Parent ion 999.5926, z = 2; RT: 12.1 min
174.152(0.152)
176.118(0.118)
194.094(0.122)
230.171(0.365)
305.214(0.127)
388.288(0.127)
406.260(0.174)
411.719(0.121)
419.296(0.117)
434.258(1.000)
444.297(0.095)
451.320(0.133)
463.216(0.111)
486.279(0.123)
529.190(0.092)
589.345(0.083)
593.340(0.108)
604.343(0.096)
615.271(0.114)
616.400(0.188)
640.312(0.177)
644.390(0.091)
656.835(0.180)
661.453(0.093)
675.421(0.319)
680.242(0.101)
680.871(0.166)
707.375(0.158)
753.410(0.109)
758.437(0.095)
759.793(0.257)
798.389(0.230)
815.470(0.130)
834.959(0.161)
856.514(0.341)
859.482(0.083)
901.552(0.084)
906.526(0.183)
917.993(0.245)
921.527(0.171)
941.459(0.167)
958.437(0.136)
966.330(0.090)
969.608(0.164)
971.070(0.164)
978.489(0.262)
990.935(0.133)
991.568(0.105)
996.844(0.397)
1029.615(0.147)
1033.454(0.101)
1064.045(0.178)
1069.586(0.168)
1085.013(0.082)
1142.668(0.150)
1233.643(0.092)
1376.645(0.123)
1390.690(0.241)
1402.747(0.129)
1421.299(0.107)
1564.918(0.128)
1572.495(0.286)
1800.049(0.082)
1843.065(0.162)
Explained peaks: {"intact tag": 305.214, "a1": 406.260, "b1": 434.258, "y1": 451.320, "a3": 616.400, "b3": 644.390, "b4": 758.437, "y4": 856.514, "b5": 859.482, "y5": 969.608, "b8": 1142.668, "y11": 1564.918}
Candidate peptides:
- [TMTpro]-EPLNTIGLIYEK[TMTpro] - 99%
Mods: a TMTpro tag on the N-terminus and a TMTpro tag on K12
Molecular formula: C80[13C]14H154N16[15N]4O26
Theoretical neutral mass: 1997.1694 Da
Mass error: +0.6 ppm
Cleavages seen: 7 of 11
Protein: Serine/threonine-protein kinase TBK1 (TBK1, Q9UHD2)
Residues: 385-396
Observed mass: 1997.171 Da
Order not fixed by the main ion series: P2-L3, I6-G7, I9-E11

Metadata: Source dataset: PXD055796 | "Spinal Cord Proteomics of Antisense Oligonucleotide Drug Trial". The sample was sourced from Homo sapiens. Experimental condition: run type: fraction series; material: spinal cord tissue; extract: high-pH reversed-phase peptide fraction; fraction: 05. Proteolytic enzyme: trypsin. The peptide ions were fragmented by HCD; the mass spectrometer was Orbitrap Astral.